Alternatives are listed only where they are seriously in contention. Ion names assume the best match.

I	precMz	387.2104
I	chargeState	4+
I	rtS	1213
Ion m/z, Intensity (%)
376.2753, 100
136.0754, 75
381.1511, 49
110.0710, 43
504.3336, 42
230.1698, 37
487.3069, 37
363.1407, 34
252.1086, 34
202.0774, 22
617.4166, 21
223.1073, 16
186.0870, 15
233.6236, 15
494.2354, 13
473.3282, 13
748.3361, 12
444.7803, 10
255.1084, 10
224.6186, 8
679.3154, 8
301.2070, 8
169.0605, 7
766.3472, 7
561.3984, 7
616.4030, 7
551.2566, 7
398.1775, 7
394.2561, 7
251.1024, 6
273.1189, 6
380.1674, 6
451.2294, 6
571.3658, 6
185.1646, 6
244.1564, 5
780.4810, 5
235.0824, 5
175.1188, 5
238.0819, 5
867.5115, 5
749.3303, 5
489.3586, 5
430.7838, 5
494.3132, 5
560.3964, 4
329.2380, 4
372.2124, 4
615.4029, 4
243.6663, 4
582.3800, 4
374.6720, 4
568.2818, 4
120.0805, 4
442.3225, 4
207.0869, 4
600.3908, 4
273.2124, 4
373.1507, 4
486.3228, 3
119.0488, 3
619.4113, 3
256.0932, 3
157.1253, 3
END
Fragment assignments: 376.2753: y1 +K[TMT6plex] | 504.3336: y2 +Q | 617.4166: y3 +L | 780.4810: y4 +Y | 867.5115: y5 +S | 252.1086: b2 +HN | 381.1511: b3 +E | 494.2354: b4 +I | 551.2566: b5 +G | 679.3154: b6 +Q | 766.3472: b7 +S | 486.3228: y2-H2O | 487.3069: y2-NH3 | 244.1564: y2-NH3(2+) | 600.3908: y3-NH3 | 235.0824: b2-NH3 | 363.1407: b3-H2O | 748.3361: b7-H2O | 374.6720: b7-H2O(2+) | 186.0870: int(GQ) | 223.1073: int(SY-CO) | 251.1024: int(SY) | 255.1084: int(GQS-H2O) | 273.1189: int(GQS) | 110.0710: immonium H | 136.0754: immonium Y | 230.1698: cleaved tag
Best hit: HNEIGQSYLQK[TMT6plex]
Match probability: 99%
Precursor error: -1.6 ppm
Order taken from the database: H1-N2

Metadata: Sample: Chryseobacterium sp. P567. Sample details: strain: WX1; material: cells; time: 24 h; medium: doxycycline degradation medium. Peptides were produced with trypsin as the protease. Fragmentation was carried out by HCD, with Orbitrap Exploris 480 as the instrument.